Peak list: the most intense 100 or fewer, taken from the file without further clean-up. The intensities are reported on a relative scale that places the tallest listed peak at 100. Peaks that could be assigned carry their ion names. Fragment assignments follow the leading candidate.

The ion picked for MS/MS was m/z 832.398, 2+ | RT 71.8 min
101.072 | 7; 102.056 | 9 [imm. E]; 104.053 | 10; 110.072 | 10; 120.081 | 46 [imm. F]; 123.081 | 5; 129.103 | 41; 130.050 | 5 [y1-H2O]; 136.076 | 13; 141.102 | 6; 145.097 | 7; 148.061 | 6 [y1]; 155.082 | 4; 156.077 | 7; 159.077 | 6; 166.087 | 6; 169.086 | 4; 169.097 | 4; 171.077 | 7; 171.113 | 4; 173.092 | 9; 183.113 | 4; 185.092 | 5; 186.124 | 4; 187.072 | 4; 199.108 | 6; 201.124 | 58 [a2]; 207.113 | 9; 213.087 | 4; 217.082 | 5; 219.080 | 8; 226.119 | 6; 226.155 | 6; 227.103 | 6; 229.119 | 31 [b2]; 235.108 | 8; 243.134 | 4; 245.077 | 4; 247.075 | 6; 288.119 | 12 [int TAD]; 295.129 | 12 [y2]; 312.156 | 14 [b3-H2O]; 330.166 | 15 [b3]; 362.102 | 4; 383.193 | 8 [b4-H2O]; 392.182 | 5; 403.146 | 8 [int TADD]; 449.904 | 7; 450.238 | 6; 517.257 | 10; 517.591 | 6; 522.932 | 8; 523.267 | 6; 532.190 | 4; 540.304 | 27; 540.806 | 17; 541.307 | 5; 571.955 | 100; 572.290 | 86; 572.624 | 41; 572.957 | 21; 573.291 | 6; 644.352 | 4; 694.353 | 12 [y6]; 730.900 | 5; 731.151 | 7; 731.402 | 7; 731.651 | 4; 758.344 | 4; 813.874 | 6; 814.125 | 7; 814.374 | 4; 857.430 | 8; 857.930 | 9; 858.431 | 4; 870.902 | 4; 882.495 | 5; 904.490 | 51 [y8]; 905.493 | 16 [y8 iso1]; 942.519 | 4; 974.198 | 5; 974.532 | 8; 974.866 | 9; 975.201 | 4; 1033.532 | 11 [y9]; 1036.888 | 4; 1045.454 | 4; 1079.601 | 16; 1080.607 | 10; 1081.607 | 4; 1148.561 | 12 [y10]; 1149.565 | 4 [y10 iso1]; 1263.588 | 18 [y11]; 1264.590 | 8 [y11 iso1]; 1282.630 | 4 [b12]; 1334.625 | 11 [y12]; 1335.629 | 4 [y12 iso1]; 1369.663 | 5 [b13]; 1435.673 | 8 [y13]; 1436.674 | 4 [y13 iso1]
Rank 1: DITADDEPLGRVSFE (near certain)
Monoisotopic mass: 1662.7737 Da
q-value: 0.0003
Measured neutral mass: 1662.781 Da
Residues whose order the peaks leave open: D1-I2, P8-L9, G10-V12

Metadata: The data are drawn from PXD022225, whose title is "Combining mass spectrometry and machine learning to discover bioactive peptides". The sample was obtained from Mus musculus. Experimental condition: material: brain; strain: C57BL/KS; genotype: Lepr db/+; health: lean control; time: age 15 weeks. Proteolytic digestion was not part of the sample preparation. Fragmentation used: HCD.